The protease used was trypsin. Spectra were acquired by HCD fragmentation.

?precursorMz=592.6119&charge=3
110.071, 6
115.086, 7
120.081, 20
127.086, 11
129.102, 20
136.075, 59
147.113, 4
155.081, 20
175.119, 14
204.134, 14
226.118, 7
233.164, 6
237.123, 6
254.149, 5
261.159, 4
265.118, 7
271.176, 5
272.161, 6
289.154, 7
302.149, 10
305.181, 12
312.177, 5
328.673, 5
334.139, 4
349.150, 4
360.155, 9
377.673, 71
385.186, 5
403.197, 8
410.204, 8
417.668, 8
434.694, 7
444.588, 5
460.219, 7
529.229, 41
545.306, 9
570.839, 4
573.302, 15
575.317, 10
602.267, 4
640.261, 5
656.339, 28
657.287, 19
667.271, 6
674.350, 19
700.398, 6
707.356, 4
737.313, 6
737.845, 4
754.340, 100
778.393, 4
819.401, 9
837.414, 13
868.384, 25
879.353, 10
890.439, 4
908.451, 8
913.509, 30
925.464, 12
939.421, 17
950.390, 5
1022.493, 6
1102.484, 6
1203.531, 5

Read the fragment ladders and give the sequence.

The precursor ion at m/z 592.6119 carries charge 3+, so its neutral mass is 1774.814 Da.

y ions in order from the C-terminus, measured from water plus a proton (19.018):
y1 175.119: +156.101 = R
y2 312.177: +137.058 = H
y4 529.229: +217.052 = a gap that could be C(+57.02) + G
y5 657.287: +128.058 = Q
y6 754.340: +97.053 = P
y7 868.384: +114.044 = N
y8 939.421: +71.037 = A
y9 1102.484: +163.063 = Y
y10 1203.531: +101.047 = T
MH+ minus the last y ion: 572.29 = an open gap

With a proton (1.007) as the starting point, the b ladder from the N-terminus reads:
b2 155.081: +154.074 = a gap that could be G + P
b3 302.149: +147.068 = F
b4 403.197: +101.048 = T
b5 460.219: +57.022 = G
b6 573.302: +113.083 = L/I
b7 674.350: +101.048 = T
b8 837.414: +163.064 = Y
b9 908.451: +71.037 = A
b10 1022.493: +114.042 = N

Together the steps give [154.074]FTGLTYANPQ[217.052]HR, with each open stretch written as its mass. Mass does not tell L from I, so L stands for either.

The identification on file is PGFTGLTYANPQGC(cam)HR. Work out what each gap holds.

- PG: calculated 154.074, observed 154.074
- GC(cam): calculated 217.052, observed 217.052
The peptide's calculated mass is 1774.821 Da.

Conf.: very strong, 99%
Peak labels: 110.071 = imm. H, 120.081 = imm. F, 127.086 = a2, 136.075 = imm. Y, 155.081 = b2, 175.119 = y1, 226.118 = int(PQ), 254.149 = int(TGL-H2O), 265.118 = y4^2, 272.161 = int(TGL), 302.149 = b3, 312.177 = y2, 349.150 = int(YAN), 377.673 = y6^2, 385.186 = b4-H2O, 403.197 = b4, 434.694 = y7^2, 460.219 = b5, 529.229 = y4, 545.306 = a6, 573.302 = b6, 602.267 = y10^2, 640.261 = y5-NH3, 656.339 = b7-H2O, 657.287 = y5, 674.350 = b7, 737.313 = y6-NH3, 737.845 = y13^2, 754.340 = y6, 819.401 = b8-H2O, 837.414 = b8, 868.384 = y7, 890.439 = b9-H2O, 908.451 = b9, 939.421 = y8, 1022.493 = b10, 1102.484 = y9, 1203.531 = y10